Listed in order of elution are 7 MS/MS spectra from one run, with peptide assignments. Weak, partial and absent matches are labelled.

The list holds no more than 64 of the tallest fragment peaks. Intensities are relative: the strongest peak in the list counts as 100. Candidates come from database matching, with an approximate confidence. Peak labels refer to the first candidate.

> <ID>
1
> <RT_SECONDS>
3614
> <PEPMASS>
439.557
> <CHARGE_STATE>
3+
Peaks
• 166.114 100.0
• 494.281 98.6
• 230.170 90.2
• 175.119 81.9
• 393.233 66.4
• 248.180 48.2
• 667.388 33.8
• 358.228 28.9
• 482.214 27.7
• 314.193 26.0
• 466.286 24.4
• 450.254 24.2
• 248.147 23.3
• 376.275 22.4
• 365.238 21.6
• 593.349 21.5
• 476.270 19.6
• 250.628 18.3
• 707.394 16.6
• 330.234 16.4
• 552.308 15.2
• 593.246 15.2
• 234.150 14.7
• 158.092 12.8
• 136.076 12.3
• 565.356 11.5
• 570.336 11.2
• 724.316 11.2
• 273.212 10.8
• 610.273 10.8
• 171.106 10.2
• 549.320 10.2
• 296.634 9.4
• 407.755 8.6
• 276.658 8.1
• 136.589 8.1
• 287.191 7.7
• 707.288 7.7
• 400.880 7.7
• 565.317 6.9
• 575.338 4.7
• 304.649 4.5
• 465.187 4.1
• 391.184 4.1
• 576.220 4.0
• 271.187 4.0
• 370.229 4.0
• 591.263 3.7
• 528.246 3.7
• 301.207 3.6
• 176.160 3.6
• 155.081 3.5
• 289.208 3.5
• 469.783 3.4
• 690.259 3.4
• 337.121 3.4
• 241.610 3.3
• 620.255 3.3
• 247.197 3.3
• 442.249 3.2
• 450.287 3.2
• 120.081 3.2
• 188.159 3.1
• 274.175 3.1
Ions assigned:
175.119,y1 +R
166.114,y2²⁺ +R
482.214,y3 +C[Trioxidation]
241.610,y3²⁺
610.273,y4 +Q
724.316,y5 +N
393.233,b1 +[TMT6plex]-Y
494.281,b2 +T
593.349,b3 +V
707.394,b4 +N
158.092,y1-NH3
314.193,y2-NH3
465.187,y3-NH3
593.246,y4-NH3
707.288,y5-NH3
476.270,b2-H2O
575.338,b3-H2O
365.238,a1
466.286,a2
565.356,a3
136.076,immonium Y
230.170,tag ion
Call: [TMT6plex]-YTVNQC[Trioxidation]RR, probable, 90%
Calculated mass: 1315.6506 Da; Backbone bonds with an ion: 7 of 7; Precursor neutral mass: 1315.649 Da

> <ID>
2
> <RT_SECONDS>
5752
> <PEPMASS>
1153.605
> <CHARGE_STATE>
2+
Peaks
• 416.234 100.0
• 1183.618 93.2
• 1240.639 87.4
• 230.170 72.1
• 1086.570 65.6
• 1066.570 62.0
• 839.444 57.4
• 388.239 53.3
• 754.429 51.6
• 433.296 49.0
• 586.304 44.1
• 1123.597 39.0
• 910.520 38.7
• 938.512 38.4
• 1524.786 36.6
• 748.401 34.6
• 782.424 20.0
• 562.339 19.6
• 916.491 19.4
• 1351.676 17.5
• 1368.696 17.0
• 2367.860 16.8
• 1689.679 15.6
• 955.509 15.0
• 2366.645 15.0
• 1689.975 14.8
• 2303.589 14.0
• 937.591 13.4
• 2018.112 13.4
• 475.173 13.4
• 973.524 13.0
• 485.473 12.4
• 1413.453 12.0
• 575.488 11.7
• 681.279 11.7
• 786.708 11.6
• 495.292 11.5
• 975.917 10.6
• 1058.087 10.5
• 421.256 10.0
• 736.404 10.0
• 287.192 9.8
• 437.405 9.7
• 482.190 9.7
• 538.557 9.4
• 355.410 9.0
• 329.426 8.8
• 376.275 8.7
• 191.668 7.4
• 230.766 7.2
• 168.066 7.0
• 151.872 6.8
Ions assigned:
376.275,y1 +K[TMT6plex]
433.296,y2 +G
562.339,y3 +E
748.401,y5 +GE
916.491,y7 +PA
973.524,y8 +G
1086.570,y9 +P[Oxidation]
1183.618,y10 +P
1240.639,y11 +G
1368.696,y12 +Q
1524.786,y14 +GV
287.192,b1 +[TMT6plex]-G
416.234,b2 +E
586.304,b4 +P[Oxidation]G
782.424,b6 +PV
839.444,b7 +G
938.512,b8 +V
1066.570,b9 +Q
1123.597,b10 +G
955.509,y8-H2O
1351.676,y12-NH3
388.239,a2
754.429,a6
910.520,a8
230.170,tag ion
Call: [TMT6plex]-GEP[Oxidation]GPVGVQGPP[Oxidation]GPAGEEGK[TMT6plex], likely, 70%; else other, unlikely, 30%
Precursor neutral mass: 2305.195 Da

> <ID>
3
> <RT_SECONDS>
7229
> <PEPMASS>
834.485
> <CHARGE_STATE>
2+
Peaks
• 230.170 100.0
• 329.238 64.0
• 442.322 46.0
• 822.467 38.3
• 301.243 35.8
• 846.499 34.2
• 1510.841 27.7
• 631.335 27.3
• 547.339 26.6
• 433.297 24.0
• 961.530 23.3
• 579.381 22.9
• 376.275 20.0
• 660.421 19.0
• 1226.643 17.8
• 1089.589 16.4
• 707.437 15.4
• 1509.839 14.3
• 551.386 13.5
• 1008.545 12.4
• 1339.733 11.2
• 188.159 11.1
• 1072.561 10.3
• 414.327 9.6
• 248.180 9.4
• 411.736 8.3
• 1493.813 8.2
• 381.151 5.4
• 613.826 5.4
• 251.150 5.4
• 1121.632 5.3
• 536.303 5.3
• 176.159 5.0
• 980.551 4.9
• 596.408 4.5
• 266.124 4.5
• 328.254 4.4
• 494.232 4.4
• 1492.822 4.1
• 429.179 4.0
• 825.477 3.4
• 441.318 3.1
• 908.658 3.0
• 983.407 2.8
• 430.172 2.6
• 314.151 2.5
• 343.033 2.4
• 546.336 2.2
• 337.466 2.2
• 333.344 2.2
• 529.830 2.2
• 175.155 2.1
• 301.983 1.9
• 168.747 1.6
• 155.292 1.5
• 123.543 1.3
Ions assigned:
376.275,y1 +K[TMT6plex]
433.297,y2 +G
547.339,y3 +N
660.421,y4 +L
846.499,y5 +W
961.530,y6 +D
1089.589,y7 +Q
1226.643,y8 +H
613.826,y8²⁺
1339.733,y9 +L
329.238,b1 +[TMT6plex]-V
442.322,b2 +L
579.381,b3 +H
707.437,b4 +Q
822.467,b5 +D
411.736,b5²⁺
1008.545,b6 +W
1121.632,b7 +L
1072.561,y7-NH3
301.243,a1
414.327,a2
551.386,a3
980.551,a6
825.477,parent-H2O²⁺
251.150,int LH
266.124,int HQ
381.151,int HQD
430.172,int QDW
494.232,int LHQD
230.170,tag ion
Call: [TMT6plex]-VLHQDWLNGK[TMT6plex], confident, 99%
Calculated mass: 1666.9561 Da; Backbone bonds with an ion: 9 of 9; Precursor neutral mass: 1666.955 Da

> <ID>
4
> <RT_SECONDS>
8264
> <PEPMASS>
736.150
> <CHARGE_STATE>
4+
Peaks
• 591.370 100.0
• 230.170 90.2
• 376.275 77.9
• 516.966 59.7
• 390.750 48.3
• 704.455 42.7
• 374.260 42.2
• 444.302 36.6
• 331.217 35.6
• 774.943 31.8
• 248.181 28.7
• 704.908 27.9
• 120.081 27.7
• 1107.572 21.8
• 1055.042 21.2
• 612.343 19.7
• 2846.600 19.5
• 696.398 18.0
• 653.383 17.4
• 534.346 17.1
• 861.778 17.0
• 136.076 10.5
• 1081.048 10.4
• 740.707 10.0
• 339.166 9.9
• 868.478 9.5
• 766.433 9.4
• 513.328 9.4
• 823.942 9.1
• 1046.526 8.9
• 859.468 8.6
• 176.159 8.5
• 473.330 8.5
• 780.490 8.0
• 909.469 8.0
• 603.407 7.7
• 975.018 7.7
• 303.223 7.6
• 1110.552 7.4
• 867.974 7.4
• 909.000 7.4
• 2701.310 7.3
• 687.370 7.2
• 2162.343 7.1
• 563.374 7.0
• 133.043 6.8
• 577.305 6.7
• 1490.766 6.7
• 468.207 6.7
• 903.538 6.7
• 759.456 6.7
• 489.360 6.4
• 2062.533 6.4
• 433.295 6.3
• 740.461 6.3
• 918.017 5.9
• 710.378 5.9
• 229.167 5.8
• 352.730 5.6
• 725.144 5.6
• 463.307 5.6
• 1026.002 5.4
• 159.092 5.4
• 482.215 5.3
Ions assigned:
376.275,y1 +K[TMT6plex]
780.490,y4 +TFR
390.750,y4²⁺
774.943,y10²⁺
516.966,y10³⁺
867.974,y12²⁺ +AD
975.018,y14²⁺ +DV
1055.042,y15²⁺ +C[Carbamidomethyl]
331.217,b1 +[TMT6plex]-T
444.302,b2 +L
591.370,b3 +F
704.455,b4 +I
1107.572,b7 +QC[Carbamidomethyl]D
1081.048,b16²⁺
766.433,y10-NH3²⁺
823.942,y11-NH3²⁺
859.468,y12-NH3²⁺
909.000,y13-NH3²⁺
1046.526,y15-NH3²⁺
1110.552,y16-NH3²⁺
303.223,a1
563.374,a3
120.081,immonium F
133.043,immonium C(cam)
230.170,tag ion
868.478,y12²⁺+i
Call: [TMT6plex]-TLFIQC[Carbamidomethyl]DVADQQQLRDTFRK[TMT6plex] picked at isotope +1, confident, 99%
Calculated mass: 2939.5693 Da; Backbone bonds with an ion: 11 of 19; Precursor neutral mass: 2940.571 Da (M+1 peak)

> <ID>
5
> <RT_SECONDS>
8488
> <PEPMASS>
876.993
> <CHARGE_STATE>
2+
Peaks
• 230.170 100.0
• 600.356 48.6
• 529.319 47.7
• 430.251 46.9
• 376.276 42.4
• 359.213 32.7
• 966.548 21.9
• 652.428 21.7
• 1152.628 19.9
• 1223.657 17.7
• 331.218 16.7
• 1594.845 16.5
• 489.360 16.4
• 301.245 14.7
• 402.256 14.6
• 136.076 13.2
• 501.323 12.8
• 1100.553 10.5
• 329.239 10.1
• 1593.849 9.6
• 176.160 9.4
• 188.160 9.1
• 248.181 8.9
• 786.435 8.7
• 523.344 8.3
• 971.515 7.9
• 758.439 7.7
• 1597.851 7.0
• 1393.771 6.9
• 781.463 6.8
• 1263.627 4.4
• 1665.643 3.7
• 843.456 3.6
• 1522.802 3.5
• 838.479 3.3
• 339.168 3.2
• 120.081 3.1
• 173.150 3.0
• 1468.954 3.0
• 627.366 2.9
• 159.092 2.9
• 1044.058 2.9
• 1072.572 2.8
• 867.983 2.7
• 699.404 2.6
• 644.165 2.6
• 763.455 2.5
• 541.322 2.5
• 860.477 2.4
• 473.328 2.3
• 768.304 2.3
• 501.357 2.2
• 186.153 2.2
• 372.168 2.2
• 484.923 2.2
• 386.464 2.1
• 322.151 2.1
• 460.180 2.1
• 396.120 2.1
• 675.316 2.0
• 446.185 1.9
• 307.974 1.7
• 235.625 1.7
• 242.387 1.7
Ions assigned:
376.276,y1 +K[TMT6plex]
489.360,y2 +L
652.428,y3 +Y
781.463,y4 +E
966.548,y6 +GQ
1152.628,y7 +W
1223.657,y8 +A
1393.771,y10 +AV
359.213,b1 +[TMT6plex]-E
430.251,b2 +A
529.319,b3 +V
600.356,b4 +A
786.435,b5 +W
843.456,b6 +G
971.515,b7 +Q
1100.553,b8 +E
1263.627,b9 +Y
763.455,y4-H2O
331.218,a1
402.256,a2
501.323,a3
758.439,a5
867.983,parent-NH3²⁺
372.168,int WGQ
136.076,immonium Y
159.092,immonium W
230.170,tag ion
Call: [TMT6plex]-EAVAWGQEYLK[TMT6plex] picked at isotope +1, confident, 99%
Calculated mass: 1750.9660 Da; Backbone bonds with an ion: 10 of 10; Precursor neutral mass: 1751.971 Da (M+1 peak)

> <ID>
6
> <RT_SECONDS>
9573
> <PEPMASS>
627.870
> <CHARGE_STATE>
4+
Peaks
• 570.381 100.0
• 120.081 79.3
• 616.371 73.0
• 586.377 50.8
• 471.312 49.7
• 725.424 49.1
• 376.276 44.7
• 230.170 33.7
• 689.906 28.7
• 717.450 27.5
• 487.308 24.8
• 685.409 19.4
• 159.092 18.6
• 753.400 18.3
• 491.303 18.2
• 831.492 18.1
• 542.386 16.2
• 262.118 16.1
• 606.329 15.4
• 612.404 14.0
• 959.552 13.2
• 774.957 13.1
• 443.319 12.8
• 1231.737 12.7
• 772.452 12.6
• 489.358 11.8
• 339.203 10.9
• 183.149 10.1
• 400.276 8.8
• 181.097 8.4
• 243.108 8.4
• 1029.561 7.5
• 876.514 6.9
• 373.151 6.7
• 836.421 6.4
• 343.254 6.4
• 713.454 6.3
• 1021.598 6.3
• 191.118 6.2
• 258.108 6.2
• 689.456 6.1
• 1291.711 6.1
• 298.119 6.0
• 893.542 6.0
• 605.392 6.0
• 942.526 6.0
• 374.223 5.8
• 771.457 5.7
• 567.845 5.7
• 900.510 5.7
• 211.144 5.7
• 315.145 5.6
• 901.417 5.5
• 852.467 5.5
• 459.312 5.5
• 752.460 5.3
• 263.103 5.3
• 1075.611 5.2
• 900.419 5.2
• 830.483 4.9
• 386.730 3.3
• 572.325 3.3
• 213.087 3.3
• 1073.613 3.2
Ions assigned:
376.276,y1 +K[TMT6plex]
893.542,y5
1021.598,y6 +Q
567.845,y7²⁺ +L
1231.737,y8 +P
616.371,y8²⁺
689.906,y9²⁺ +F
725.424,y10²⁺ +A
774.957,y11²⁺ +V
343.254,b1 +[TMT6plex]-L
400.276,b2 +G
471.312,b3 +A
570.381,b4 +V
717.450,b5 +F
831.492,b6 +N
959.552,b7 +Q
612.404,y3-NH3
713.454,y4-NH3
876.514,y5-NH3
942.526,b7-NH3
443.319,a3
542.386,a4
689.456,a5
183.149,int PL-CO
211.144,int PL
243.108,int NQ
262.118,int FN
339.203,int PLQ
120.081,immonium F
230.170,tag ion
Call: [TMT6plex]-LGAVFNQVAFPLQYTPRK[TMT6plex] picked at isotope +1, confident, 99%
Calculated mass: 2506.4466 Da; Backbone bonds with an ion: 14 of 17; Precursor neutral mass: 2507.451 Da (M+1 peak)

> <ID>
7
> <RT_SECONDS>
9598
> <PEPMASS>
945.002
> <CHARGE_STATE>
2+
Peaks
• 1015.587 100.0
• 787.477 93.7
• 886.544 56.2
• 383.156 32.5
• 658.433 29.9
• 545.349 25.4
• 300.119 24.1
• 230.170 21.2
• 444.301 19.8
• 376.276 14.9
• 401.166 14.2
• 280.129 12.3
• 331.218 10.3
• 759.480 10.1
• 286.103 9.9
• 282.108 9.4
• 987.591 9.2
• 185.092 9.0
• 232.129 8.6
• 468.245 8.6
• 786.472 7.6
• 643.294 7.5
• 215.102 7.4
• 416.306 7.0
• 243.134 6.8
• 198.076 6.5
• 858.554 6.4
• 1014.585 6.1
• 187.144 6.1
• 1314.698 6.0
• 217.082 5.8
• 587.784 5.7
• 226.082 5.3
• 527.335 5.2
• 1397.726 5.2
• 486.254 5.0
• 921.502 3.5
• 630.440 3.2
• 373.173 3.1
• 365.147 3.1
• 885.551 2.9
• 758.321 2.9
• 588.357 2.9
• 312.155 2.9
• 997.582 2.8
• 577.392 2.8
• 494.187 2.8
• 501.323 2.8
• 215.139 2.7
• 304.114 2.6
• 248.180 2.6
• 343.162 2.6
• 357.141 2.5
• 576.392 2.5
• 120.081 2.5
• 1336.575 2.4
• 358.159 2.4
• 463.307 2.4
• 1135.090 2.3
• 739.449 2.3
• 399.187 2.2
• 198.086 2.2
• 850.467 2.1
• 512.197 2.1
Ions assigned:
232.129,y2 +NV
331.218,b1 +[TMT6plex]-T
444.301,b2 +I
545.349,b3 +T
658.433,b4 +L
787.477,b5 +E
886.544,b6 +V
1015.587,b7 +E
1314.698,b10 +PSD
215.102,y2-NH3
343.162,y3-H2O
527.335,b3-H2O
997.582,b7-H2O
1397.726,b11-H2O
416.306,a2
630.440,a4
759.480,a5
858.554,a6
987.591,a7
185.092,int PS
187.144,int IT-CO
215.139,int IT
217.082,int DT
243.134,int LE
282.108,int PSD-H2O
286.103,int SDT-H2O
300.119,int PSD
304.114,int SDT
358.159,int EVE
401.166,int PSDT
643.294,int PSDTIE
230.170,tag ion
Call: [TMT6plex]-TITLEVEPSDTIENV, confident, 99%
Calculated mass: 1887.9880 Da; Backbone bonds with an ion: 9 of 14; Precursor neutral mass: 1887.989 Da

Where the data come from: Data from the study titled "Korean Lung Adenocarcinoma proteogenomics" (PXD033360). The material is from Homo sapiens. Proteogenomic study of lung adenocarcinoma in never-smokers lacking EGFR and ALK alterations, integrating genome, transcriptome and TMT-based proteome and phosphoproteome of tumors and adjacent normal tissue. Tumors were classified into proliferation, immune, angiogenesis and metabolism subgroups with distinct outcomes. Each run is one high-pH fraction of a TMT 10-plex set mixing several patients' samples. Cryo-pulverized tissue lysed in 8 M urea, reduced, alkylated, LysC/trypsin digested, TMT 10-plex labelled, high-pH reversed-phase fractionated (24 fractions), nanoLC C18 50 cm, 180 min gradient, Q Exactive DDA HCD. Conditions of this sample: material: lung tissue; clinical group: never-smoker lung adenocarcinoma without EGFR or ALK alteration; extract: tryptic peptides, high-pH reversed-phase fraction, global proteome; fraction: 12. The proteins had been digested by trypsin. Fragment spectra were generated by HCD and measured on Q Exactive.